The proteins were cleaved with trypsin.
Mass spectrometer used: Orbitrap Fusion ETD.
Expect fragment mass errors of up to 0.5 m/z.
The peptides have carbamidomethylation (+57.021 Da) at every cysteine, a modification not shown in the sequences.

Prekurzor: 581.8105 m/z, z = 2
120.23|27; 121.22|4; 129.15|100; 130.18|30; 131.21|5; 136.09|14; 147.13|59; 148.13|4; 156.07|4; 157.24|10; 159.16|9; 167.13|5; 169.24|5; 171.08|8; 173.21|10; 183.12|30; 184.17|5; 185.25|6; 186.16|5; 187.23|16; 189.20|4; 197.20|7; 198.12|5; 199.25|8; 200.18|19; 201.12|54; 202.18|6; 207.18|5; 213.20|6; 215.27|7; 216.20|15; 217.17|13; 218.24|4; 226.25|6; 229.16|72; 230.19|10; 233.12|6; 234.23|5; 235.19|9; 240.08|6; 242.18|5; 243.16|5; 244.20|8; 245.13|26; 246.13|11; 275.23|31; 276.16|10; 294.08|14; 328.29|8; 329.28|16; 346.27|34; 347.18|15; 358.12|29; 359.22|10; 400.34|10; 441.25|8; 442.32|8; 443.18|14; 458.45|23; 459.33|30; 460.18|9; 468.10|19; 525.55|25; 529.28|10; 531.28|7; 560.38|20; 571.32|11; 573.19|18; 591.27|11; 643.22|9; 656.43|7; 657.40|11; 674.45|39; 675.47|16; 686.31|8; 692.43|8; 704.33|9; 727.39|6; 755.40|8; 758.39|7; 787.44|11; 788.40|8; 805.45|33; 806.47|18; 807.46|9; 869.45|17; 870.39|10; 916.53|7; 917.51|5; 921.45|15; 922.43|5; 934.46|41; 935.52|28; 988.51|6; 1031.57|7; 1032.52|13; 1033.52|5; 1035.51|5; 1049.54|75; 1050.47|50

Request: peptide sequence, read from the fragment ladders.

The neutral mass is 1161.606 Da for the 2+ precursor at m/z 581.8105.

The y ions, taken from the C-terminus, build up from water plus a proton (19.018):
y1 147.13: +128.11 = K/Q
y2 275.23: +128.10 = K/Q
y3 346.27: +71.04 = A
y4 459.33: +113.06 = L/I
y5 560.38: +101.05 = T
y6 674.45: +114.07 = N
y7 805.45: +131.00 = M
y8 934.46: +129.01 = E
y9 1049.54: +115.08 = D
How far from the last y ion to MH+? 113.07 = L/I

b series from the N-terminal end, starting value H+ (1.007):
b2 229.16: +228.15 = possibly D + L/I, or E + V, or M + P, or N + N (order not shown)
b3 358.12: +128.96 = E
b? 704.33: +346.21 = possibly C(+57.02) + W (order not shown)

IDEMNTLAKK matches; calculated mass 1161.606 Da. The steps do not tell L from I or K from Q, so the letters chosen there are not shown by the ladders.

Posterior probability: 99%
Interpreted peaks: 129.15 y1-H2O, 147.13 y1, 201.12 a2, 229.16 b2, 275.23 y2, 328.29 y3-H2O, 346.27 y3, 358.12 b3, 359.22 b3 iso1, 441.25 y4-H2O, 459.33 y4, 460.18 y4 iso1, 525.55 y9++, 560.38 y5, 656.43 y6-H2O, 657.40 y6-NH3, 674.45 y6, 675.47 y6 iso1, 686.31 b6-H2O, 704.33 b6, 787.44 y7-H2O, 805.45 y7, 806.47 y7 iso1, 916.53 y8-H2O, 934.46 y8, 935.52 y8 iso1, 988.51 a9, 1031.57 y9-H2O, 1032.52 y9-NH3, 1033.52 y9-NH3 iso1, 1049.54 y9, 1050.47 y9 iso1